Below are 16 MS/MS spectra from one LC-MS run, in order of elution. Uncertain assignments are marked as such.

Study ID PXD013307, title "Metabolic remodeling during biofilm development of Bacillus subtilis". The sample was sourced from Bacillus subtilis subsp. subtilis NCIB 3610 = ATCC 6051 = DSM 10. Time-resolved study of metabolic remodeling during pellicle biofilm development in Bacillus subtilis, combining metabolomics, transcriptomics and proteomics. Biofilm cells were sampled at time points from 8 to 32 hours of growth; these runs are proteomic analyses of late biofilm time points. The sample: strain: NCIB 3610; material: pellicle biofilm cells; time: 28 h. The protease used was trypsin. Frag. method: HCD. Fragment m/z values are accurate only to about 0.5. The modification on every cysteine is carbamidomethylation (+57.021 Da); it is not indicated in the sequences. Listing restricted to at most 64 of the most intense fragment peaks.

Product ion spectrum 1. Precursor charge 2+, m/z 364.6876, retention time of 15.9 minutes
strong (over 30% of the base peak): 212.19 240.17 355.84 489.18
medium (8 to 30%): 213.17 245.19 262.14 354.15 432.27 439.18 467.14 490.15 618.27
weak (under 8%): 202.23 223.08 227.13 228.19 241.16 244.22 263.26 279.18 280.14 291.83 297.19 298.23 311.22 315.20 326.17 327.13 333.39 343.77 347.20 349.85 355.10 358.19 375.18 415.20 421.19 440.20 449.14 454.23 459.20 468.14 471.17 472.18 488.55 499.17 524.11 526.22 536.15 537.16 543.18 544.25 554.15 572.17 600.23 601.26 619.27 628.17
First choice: QE[-18.0106]GGLSR
Probability: 75%
Interpreted peaks: {"y2": 262.14, "y3": 375.18, "y4": 432.27, "y5": 489.18, "y6": 600.23, "b2": 240.17, "b3": 297.19, "b4": 354.15, "b5": 467.14, "b6": 554.15, "y3-NH3": 358.19, "y5-H2O": 471.17, "b6-H2O": 536.15, "a2": 212.19, "a5": 439.18, "a6": 526.22, "y5++ or y2-NH3": 245.19, "precursor-H2O++": 355.84, "b4 isotope": 355.10, "b5 isotope": 468.14, "y5 isotope": 490.15, "y6 isotope": 601.26}

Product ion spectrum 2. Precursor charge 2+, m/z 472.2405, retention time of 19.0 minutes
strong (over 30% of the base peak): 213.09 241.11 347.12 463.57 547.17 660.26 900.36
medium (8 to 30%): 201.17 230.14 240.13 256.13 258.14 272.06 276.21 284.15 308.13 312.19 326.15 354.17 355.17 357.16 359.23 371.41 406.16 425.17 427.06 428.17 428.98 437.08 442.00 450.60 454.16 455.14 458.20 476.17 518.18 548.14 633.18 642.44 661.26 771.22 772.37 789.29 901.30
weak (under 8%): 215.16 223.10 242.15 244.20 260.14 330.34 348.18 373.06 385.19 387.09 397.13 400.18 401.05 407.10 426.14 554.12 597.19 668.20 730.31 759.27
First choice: AT[-18.0106]EIAEAEK
Probability: 85%
Alternatives: ATE[-18.0106]IAEAEK, probability 5%
The fragments leave the site open.
Calculated mass: 942.4658 Da
Matched intensity: 38%
Interpreted peaks, taking the likeliest candidate: {"y2": 276.21, "y3": 347.12, "y4": 476.17, "y5": 547.17, "y6": 660.26, "y7": 789.29, "b3": 284.15, "b4": 397.13, "b6": 597.19, "b7": 668.20, "y4-H2O": 458.20, "a3": 256.13, "precursor-H2O++": 463.57, "y5 isotope": 548.14, "y6 isotope": 661.26}

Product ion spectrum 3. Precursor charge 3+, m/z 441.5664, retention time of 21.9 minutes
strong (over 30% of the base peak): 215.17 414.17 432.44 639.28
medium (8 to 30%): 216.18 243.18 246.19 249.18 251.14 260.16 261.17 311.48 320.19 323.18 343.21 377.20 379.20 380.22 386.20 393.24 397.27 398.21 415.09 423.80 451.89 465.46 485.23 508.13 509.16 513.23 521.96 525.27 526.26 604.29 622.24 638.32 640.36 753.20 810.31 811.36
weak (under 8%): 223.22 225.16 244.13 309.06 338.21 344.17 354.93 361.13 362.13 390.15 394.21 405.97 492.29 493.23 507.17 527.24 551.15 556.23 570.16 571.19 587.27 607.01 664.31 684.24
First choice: RGEAVGNT[-18.0106]YFVK
Probability: 90%
Calculated mass: 1321.6779 Da
Matched intensity: 38%
Species: Bacillus subtilis
Interpreted peaks: {"y2": 246.19, "y3": 393.24, "y4": 556.23, "y5": 639.28, "y5++": 320.19, "y6++": 377.20, "y7": 810.31, "b4": 414.17, "b5": 513.23, "b6": 570.16, "b7": 684.24, "y5-NH3": 622.24, "a4": 386.20, "a5": 485.23, "b4 isotope": 415.09, "y5 isotope": 640.36, "y7 isotope": 811.36}

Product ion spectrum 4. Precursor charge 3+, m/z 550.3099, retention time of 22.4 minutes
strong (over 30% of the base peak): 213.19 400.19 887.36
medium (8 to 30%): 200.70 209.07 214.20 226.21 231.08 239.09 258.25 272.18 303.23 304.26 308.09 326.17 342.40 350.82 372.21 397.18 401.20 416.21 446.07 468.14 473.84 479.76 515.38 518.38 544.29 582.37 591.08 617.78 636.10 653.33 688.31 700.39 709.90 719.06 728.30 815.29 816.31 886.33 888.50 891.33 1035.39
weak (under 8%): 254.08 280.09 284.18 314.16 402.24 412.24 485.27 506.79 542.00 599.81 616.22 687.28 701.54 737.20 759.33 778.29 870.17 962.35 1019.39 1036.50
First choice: LVTHQTGPDGQVIKR
Probability: 99%
Calculated mass: 1647.9057 Da
Matched intensity: 37%
Species: Bacillus subtilis
Interpreted peaks: {"y2": 303.23, "y3": 416.21, "y4": 515.38, "y4++": 258.25, "y6": 700.39, "y6++": 350.82, "y7": 815.29, "y9++": 485.27, "y11++": 599.81, "y11+++": 400.19, "y12+++": 446.07, "y13++": 719.06, "y13+++": 479.76, "b2": 213.19, "b3": 314.16, "b4++": 226.21, "b7": 737.20, "b12++": 617.78, "y14-H2O++": 759.33, "precursor-H2O+++": 544.29, "y6 isotope": 701.54}

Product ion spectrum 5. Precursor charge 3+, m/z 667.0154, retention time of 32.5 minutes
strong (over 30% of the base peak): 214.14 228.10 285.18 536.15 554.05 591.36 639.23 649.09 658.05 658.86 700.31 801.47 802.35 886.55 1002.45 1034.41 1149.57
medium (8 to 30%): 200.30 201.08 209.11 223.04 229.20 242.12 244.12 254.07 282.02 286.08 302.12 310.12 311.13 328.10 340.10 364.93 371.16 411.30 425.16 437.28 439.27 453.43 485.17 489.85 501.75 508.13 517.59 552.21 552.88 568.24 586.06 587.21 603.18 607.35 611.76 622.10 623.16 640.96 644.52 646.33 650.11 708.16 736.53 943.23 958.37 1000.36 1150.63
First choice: NIGIMAHIDAGK[+70.0419]TTTTER
Probability: 75%
Interpreted peaks: {"y5": 607.35, "y6": 708.16, "y9": 1034.41, "y10": 1149.57, "y12++": 700.31, "y14++": 801.47, "y16++": 886.55, "y16+++": 591.36, "y17++": 943.23, "b2": 228.10, "b3": 285.18, "b12++": 646.33, "y10 isotope": 1150.63}

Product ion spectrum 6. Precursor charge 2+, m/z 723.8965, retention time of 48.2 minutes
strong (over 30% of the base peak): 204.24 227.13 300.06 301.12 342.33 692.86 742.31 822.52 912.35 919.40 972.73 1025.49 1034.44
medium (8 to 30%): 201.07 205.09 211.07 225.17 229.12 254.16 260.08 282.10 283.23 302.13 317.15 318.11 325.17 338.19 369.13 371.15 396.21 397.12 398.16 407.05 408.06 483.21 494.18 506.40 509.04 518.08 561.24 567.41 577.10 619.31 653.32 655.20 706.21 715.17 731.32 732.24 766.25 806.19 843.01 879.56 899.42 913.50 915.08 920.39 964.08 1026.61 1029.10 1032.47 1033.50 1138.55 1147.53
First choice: EAVINGMGLSVLSR with an M+1 precursor
Probability: 45%
Interpreted peaks: {"y5": 561.24, "y7": 731.32, "y9": 919.40, "b2": 201.07, "b3": 300.06, "b3-H2O": 282.10}

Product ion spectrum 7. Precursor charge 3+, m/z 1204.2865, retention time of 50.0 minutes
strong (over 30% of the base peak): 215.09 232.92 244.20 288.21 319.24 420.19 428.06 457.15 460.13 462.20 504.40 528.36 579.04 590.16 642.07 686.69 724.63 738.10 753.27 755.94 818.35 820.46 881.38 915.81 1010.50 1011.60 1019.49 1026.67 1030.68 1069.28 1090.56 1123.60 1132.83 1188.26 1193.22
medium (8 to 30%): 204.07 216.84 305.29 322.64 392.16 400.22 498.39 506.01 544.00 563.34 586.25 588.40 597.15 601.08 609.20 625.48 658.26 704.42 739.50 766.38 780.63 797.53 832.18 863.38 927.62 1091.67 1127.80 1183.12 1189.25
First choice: LTANQNLM[+15.9949]IANVSSDKKEEISALIEQYGLTDGK with an M+1 precursor
Probability: 85%
Calculated mass: 3608.8244 Da
Matched intensity: 32%
Species: Bacillus subtilis
Interpreted peaks: {"y2": 204.07, "y3": 319.24, "y4": 420.19, "y6": 590.16, "y7": 753.27, "y8": 881.38, "y9": 1010.50, "y9++": 506.01, "y10": 1123.60, "y19++": 1069.28, "y31+++": 1132.83, "b2": 215.09, "b4": 400.22, "b5": 528.36, "b20+++": 739.50, "b28+++": 1026.67, "y8-H2O": 863.38}

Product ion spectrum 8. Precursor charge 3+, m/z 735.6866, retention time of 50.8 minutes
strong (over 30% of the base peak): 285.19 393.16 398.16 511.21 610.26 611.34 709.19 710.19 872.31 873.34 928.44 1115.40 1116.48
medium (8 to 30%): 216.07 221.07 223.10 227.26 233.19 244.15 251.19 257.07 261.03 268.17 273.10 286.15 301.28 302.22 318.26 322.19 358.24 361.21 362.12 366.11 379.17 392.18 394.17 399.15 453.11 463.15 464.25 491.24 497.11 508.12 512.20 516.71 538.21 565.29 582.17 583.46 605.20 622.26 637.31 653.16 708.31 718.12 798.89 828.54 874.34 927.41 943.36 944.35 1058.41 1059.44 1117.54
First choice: FHLLVPYGYGN[+0.9840]AYSNDAFR
Probability: 80%
Alternatives: FHLLVPYGYGNAYSN[+0.9840]DAFR, probability 5%
The fragments leave the site open.
Species: Bacillus subtilis
Interpreted peaks, taking the likeliest candidate: {"y2": 322.19, "y3": 393.16, "y4": 508.12, "y5": 622.26, "y6": 709.19, "y7": 872.31, "y8": 943.36, "y9": 1058.41, "y10": 1115.40, "b2": 285.19, "b3": 398.16, "b4": 511.21, "b5": 610.26, "b8": 927.41, "y5-NH3": 605.20, "b10-H2O++": 565.29, "a2": 257.07, "y3 isotope": 394.17, "b3 isotope": 399.15, "b4 isotope": 512.20, "b5 isotope": 611.34, "y8 isotope": 944.35, "y9 isotope": 1059.44}

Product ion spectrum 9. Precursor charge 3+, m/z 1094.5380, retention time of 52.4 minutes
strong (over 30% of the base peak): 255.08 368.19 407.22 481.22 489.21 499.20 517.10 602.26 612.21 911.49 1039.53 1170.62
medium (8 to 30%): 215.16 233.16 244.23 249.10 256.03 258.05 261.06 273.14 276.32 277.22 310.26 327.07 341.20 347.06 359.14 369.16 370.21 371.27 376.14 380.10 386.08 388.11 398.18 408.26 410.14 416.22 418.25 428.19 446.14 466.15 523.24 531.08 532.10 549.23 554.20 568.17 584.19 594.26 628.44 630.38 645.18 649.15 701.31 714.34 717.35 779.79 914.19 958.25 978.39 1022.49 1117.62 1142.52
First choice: NGTIYIWSLYDKPNETDKSELVCFPYK with an M+1 precursor
Probability: 80%
Alternatives: NGTIYIWSLYDKPN[+0.9840]ETDKSELVCFPYK, probability 10%
The extra dalton could be deamidation or an isotope peak.
Species: Bacillus subtilis
Interpreted peaks, taking the likeliest candidate: {"y2": 310.26, "y3": 407.22, "y4": 554.20, "y5": 714.34, "y9": 1142.52, "y15++": 914.19, "y16++": 978.39, "y22+++": 911.49, "b3": 273.14, "b4": 386.08, "b5": 549.23, "b3-H2O": 255.08, "b4-H2O": 368.19, "y3 isotope": 408.26}

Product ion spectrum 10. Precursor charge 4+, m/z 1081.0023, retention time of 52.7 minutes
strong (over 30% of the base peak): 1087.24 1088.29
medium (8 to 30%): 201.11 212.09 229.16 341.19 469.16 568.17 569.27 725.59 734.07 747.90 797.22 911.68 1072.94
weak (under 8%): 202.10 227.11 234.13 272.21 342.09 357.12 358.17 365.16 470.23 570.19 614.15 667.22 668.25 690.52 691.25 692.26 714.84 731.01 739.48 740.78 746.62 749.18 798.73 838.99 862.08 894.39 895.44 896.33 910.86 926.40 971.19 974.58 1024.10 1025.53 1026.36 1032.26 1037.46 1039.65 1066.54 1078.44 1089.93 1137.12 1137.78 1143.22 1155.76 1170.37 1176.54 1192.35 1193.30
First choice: DLPN[+0.9840]EQVVWMSHGDLVVEVPEGFTVDATSHHCPNSAMSK
Probability: 35%
Alternatives: DLPNEQVVWMSHGDLVVEVPEGFTVDATSHHCPNSAMSK with an M+1 precursor, probability 25%; DLPNEQ[+0.9840]VVWMSHGDLVVEVPEGFTVDATSHHCPNSAMSK, probability 20%
Species: Bacillus subtilis
Interpreted peaks, taking the likeliest candidate: {"y2": 234.13, "y3": 365.16, "y7": 734.07, "y8": 894.39, "y20++": 1087.24, "b2": 229.16, "b7": 797.22, "b8": 896.33, "b13++": 747.90, "b16++": 911.68, "a2": 201.11, "b2-NH3 or b4-H2O++": 212.09, "y8 isotope": 895.44}

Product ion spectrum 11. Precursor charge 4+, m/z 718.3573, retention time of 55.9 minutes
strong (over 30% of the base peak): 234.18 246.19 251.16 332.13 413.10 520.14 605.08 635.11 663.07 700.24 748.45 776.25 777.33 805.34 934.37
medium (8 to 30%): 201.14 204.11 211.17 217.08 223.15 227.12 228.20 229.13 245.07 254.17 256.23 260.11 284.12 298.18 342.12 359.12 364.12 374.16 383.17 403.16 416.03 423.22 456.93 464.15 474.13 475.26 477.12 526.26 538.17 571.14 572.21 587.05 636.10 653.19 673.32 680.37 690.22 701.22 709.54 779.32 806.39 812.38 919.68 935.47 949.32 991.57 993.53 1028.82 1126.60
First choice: unknown

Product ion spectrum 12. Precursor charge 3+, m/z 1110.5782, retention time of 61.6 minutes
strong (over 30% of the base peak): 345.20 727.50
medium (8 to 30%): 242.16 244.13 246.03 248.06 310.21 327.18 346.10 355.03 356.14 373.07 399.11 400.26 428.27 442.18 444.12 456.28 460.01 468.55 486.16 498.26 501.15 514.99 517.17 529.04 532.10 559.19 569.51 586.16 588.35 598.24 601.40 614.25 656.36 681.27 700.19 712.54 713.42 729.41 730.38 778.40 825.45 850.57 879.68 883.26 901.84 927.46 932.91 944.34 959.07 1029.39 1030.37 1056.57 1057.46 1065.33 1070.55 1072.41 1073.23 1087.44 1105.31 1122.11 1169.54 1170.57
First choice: LKNEEIGVGFNAATGEWVNMIEK[+70.0419]GIVDPTK
Probability: 90%
Calculated mass: 3328.7013 Da
Matched intensity: 48%
Species: Bacillus subtilis
Interpreted peaks: {"y2": 248.06, "y3": 345.20, "y4": 460.01, "y5": 559.19, "y7": 729.41, "y8": 927.46, "y9": 1056.57, "y10": 1169.54, "y14++": 850.57, "y18++": 1029.39, "y19++": 1065.33, "y20++": 1122.11, "b2": 242.16, "b5": 614.25, "b6": 727.50, "b8": 883.26, "b10": 1087.44, "b11++": 601.40, "y3-H2O": 327.18, "y4-H2O or b8++": 442.18, "y7 isotope": 730.38, "y9 isotope": 1057.46, "y10 isotope": 1170.57}

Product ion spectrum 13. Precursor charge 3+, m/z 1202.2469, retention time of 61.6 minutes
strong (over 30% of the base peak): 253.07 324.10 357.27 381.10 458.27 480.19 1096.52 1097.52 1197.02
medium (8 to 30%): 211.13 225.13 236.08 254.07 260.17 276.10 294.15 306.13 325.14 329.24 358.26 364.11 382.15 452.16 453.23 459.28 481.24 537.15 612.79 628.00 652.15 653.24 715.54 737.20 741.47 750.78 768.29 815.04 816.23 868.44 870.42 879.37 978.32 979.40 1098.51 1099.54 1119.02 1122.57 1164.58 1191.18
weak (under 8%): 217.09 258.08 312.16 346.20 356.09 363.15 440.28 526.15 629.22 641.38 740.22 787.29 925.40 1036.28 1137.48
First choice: DHAGVGDYYGTYEAQELFDTFKPEELGITPLK with an M+1 precursor
Probability: 55%
Interpreted peaks: {"y2": 260.17, "y3": 357.27, "y4": 458.27, "y7": 741.47, "y10": 1096.52, "y11++": 612.79, "b2": 253.07, "b3": 324.10, "b4": 381.10, "b5": 480.19, "b6": 537.15, "b7": 652.15, "b9": 978.32, "b14++": 750.78, "y4-H2O": 440.28, "b3-H2O": 306.13, "b4-H2O": 363.15, "a2": 225.13, "a5": 452.16, "a8": 787.29, "y3 isotope": 358.26, "y4 isotope": 459.28, "b5 isotope": 481.24}

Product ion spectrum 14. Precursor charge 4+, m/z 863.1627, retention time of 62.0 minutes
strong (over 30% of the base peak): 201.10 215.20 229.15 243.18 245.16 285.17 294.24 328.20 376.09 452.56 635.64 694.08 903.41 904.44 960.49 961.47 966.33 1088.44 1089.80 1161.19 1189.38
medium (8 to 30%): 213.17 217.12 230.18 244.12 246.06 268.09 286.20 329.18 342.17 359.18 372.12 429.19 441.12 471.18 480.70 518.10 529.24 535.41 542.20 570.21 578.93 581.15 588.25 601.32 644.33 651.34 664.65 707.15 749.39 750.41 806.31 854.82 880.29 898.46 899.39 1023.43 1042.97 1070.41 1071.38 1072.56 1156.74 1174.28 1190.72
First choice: DIVLELEEMGFEIEASHHEVAPGQ[+0.9840]HEIDFK
Probability: 30%
Alternatives: DIVLELEEMGFEIEASHHEVAPGQHEIDFK with an M+1 precursor, probability 15%
The extra dalton could be deamidation or an isotope peak.
Interpreted peaks, taking the likeliest candidate: {"y2": 294.24, "y5": 651.34, "y9": 1071.38, "y17++": 966.33, "y18++": 1023.43, "y20++": 1161.19, "y23+++": 880.29, "b2": 229.15, "b3": 328.20, "b5": 570.21, "b16++": 903.41, "b18+++": 694.08, "a2": 201.10}

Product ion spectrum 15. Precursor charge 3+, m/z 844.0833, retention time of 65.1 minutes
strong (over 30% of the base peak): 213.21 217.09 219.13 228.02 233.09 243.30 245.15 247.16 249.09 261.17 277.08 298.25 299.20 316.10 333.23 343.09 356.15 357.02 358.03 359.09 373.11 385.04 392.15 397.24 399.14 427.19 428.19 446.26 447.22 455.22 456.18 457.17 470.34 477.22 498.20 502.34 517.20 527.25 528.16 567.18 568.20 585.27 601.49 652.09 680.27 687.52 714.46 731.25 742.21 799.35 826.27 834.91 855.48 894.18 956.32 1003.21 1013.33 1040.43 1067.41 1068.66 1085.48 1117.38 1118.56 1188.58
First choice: FEDIVDTINDLDADVITIEHSR
Probability: 90%
Calculated mass: 2529.2235 Da
Matched intensity: 16%
Species: Bacillus subtilis
Interpreted peaks: {"y3": 399.14, "y7": 855.48, "y14++": 799.35, "b2": 277.08, "b3": 392.15, "b13++": 731.25, "a2": 249.09, "y6 or y13++": 742.21}

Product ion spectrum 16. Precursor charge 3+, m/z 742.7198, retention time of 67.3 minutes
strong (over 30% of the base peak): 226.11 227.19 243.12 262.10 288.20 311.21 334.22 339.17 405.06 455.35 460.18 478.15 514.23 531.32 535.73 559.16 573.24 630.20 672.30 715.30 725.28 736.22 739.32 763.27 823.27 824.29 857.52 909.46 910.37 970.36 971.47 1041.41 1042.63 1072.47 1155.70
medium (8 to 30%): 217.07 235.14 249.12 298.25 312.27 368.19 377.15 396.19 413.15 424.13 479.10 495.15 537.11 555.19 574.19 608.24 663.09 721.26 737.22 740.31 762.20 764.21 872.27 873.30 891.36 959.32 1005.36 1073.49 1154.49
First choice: not identified